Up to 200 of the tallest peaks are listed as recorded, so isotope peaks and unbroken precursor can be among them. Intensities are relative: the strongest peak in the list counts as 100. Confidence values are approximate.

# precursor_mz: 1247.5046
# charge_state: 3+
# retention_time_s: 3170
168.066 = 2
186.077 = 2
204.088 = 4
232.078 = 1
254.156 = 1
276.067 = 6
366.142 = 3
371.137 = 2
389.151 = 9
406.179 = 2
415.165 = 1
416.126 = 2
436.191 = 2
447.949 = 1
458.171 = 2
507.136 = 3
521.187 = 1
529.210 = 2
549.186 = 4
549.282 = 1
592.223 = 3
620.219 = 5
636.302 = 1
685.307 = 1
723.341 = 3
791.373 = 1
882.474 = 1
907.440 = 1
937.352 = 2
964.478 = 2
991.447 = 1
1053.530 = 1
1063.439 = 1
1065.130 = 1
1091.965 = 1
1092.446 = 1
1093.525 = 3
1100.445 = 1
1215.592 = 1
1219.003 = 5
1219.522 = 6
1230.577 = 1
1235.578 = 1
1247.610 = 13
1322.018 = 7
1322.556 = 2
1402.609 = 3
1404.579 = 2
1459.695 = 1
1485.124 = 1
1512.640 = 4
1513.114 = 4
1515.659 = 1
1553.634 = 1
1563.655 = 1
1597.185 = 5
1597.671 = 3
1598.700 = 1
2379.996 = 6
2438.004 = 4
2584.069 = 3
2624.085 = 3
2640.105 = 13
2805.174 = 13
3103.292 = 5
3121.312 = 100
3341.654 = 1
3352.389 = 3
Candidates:
  C[+57.0215]DLC[+57.0215]APGYYGFGPTGC[+57.0215]QAC[+57.0215]QC[+57.0215]SHEGALSSLC[+57.0215]EK (0.90)
PTMs: carbamidomethylation on C1, carbamidomethylation on C4, carbamidomethylation on C16, carbamidomethylation on C19, carbamidomethylation on C21 and carbamidomethylation on C31 | Monoisotopic mass: 3739.4928 Da | Matched intensity: 60% | Bond coverage: 16 of 32 | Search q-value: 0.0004 | From protein: Laminin subunit beta-2 (LAMB2, P55268) | Protein positions: 813-845 | Taxon: Homo sapiens | Precursor neutral mass: 3739.492 Da | Order not fixed by the main ion series: C1-D2, G7-Y8, Y9-G10, P13-S22, G25-L27, C31-K33
Assignments: y28 (3121.312); b3 (389.151); y21 (2379.996); b2 (276.067); y22^2 (1219.003); b5 (620.219); y28-18 (3103.292); b4 (549.186); y27^2 (1512.640); y23 (2584.069); y30 (3352.389); y6 (723.341); y10 (1093.525); y25^2 (1402.609); a5 (592.223); y24-17 (2624.085); y9 (964.478); y3 (436.191); b8 (937.352); b3-18 (371.137); y5 (636.302); y4 (549.282); y11 (1230.577); a4 (521.187); int C[+57.0215]A (232.078)

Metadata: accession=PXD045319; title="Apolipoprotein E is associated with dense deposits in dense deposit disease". The specimen is from Homo sapiens. Protein digestion was performed with trypsin.